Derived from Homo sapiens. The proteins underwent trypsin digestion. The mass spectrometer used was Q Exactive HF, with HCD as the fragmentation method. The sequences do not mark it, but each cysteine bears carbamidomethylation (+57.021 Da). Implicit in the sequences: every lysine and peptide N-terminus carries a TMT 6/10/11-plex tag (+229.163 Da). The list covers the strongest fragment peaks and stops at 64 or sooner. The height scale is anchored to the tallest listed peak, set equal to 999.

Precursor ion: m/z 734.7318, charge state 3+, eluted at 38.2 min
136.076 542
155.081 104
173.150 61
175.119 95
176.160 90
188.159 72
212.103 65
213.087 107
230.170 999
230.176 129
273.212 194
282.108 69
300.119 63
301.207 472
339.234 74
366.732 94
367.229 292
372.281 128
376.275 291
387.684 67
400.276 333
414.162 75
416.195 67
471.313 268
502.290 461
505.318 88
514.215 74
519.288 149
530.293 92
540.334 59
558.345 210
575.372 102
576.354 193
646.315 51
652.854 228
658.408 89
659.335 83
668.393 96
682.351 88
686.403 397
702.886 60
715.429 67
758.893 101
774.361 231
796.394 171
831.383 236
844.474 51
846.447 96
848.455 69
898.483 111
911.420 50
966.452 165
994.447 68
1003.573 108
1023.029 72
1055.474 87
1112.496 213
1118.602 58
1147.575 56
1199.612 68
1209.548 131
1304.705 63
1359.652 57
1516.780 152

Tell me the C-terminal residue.
The residue is lysine (K).

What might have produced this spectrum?
AVASQPDSVDAAERAEK 99%

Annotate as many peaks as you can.
213.087 (int. PD); 230.170 (tag ion); 273.212 (a(1)); 282.108 (int. PDS-H2O); 300.119 (int. PDS); 301.207 (b(1)); 366.732 (y(4)(2+)); 372.281 (a(2)); 376.275 (y(1)); 400.276 (b(2)); 471.313 (b(3)); 502.290 (y(7)(2+)); 505.318 (y(2)); 514.215 (int. PDSVD); 540.334 (b(4)-H2O); 558.345 (b(4)); 576.354 (y(3)); 652.854 (y(10)(2+)); 658.408 (a(5)); 668.393 (b(5)-H2O); 686.403 (b(5)); 715.429 (y(4)-NH3); 758.893 (y(12)(2+)); 844.474 (y(5)-NH3); 898.483 (b(7)); 1003.573 (y(7)); 1118.602 (y(8)); 1199.612 (b(10)); 1304.705 (y(10)); 1516.780 (y(12))

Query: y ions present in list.
y1, y2, y3, y4, y7, y8, y10 and y12.

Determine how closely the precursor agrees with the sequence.
Theoretical m/z = 734.7304, thus error = +1.9 ppm.

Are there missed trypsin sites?
1 (after R14).

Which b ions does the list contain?
b1, b2, b3, b4, b5, b7 and b10.